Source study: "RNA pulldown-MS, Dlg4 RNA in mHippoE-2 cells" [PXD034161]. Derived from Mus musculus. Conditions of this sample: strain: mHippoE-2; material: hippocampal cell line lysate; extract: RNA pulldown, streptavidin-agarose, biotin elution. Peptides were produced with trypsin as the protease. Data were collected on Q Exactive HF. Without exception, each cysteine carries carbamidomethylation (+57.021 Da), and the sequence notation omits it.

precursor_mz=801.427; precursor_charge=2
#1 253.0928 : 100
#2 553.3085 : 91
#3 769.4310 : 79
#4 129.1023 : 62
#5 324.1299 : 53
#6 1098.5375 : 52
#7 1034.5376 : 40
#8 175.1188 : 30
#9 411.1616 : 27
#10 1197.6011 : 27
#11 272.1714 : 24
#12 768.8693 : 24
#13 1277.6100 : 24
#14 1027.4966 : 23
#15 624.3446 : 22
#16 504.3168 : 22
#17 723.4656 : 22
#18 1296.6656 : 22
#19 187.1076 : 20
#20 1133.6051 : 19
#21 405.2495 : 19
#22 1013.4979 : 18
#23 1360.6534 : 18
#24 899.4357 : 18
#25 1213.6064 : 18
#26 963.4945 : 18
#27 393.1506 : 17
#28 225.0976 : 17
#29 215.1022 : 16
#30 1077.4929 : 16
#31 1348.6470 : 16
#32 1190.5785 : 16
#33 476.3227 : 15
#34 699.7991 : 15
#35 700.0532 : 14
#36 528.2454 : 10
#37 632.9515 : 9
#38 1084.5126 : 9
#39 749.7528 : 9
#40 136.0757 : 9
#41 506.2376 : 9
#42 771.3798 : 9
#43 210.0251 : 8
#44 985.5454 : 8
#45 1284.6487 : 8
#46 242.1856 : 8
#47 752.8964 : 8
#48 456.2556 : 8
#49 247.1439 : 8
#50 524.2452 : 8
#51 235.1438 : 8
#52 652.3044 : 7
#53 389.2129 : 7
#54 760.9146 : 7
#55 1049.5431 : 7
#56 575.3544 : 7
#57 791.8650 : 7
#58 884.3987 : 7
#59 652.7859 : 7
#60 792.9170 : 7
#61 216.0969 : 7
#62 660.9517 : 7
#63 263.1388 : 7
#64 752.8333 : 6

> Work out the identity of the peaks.
175.12 y1 +R, 272.17 y2 +P, 456.26 y4 +PS, 553.31 y5 +P, 624.34 y6 +A, 771.38 y7 +M(ox), 899.44 y8 +Q, 1027.50 y9 +Q, 1098.54 y10 +A, 1197.60 y11 +V, 1360.65 y12 +Y, 242.19 b2 +KL, 405.25 b3 +Y, 504.32 b4 +V, 575.35 b5 +A, 1049.54 b9, 963.49 y9-CH4SO, 1034.54 y10-CH4SO, 1133.61 y11-CH4SO, 1296.67 y12-CH4SO, 985.55 b9-CH4SO, 476.32 a4, 769.43 precursor-CH4SO++, 792.92 precursor-NH3++, 136.08 imm Y

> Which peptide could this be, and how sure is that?
#1 KLYVAQQM(ox)APPSPR [99%]

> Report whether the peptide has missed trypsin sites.
Missed cleavage count: 1; located after K1.